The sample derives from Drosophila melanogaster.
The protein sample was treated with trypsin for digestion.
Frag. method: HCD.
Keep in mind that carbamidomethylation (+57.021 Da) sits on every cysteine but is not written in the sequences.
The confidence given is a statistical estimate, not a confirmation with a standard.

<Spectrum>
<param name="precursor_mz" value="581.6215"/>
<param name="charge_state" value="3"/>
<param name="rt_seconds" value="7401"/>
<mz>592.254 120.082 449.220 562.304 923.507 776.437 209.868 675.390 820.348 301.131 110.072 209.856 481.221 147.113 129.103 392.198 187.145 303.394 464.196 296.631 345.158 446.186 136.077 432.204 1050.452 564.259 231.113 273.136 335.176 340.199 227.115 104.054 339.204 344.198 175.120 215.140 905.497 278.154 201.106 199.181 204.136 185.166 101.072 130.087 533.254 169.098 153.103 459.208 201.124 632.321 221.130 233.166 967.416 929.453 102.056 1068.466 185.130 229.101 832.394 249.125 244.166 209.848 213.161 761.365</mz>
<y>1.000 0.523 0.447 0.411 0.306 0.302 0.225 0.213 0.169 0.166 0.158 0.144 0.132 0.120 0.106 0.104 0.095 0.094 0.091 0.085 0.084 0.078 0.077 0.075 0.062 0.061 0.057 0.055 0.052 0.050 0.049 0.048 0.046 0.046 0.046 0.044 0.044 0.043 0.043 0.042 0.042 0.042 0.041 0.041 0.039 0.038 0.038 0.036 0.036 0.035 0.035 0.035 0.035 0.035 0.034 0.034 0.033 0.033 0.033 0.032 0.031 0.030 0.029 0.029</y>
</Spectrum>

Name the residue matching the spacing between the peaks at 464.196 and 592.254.
The observed gap, 128.058, agrees with the residue mass of glutamine (Q), 128.059.

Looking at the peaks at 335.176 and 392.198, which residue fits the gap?
Observed difference: 57.022. Matching residue: glycine (G). Residue mass: 57.021.

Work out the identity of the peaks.
101.072 imm(Q) | 104.054 imm(M) | 110.072 imm(H) | 120.082 imm(F) | 129.103 y1-H2O | 130.087 y1-NH3 | 136.077 imm(Y) | 147.113 y1 | 187.145 TL-CO internal | 201.106 PM-CO internal | 215.140 TL internal | 221.130 FT-CO internal | 229.101 PM internal | 231.113 FT-H2O internal | 249.125 FT internal | 273.136 a2 | 278.154 y2 | 296.631 b4^2 | 301.131 b2 | 335.176 y3 | 345.158 b5^2 | 392.198 y4 | 446.186 b3-H2O | 449.220 y5 | 464.196 b3 | 562.304 y6 | 564.259 a4 | 592.254 b4 | 675.390 y7 | 776.437 y8 | 820.348 b6 | 905.497 y9-H2O | 923.507 y9 | 967.416 b7 | 1050.452 b8-H2O | 1068.466 b8

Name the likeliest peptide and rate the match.
HYYQPMFTLIGGGMK
Assignment confidence: secure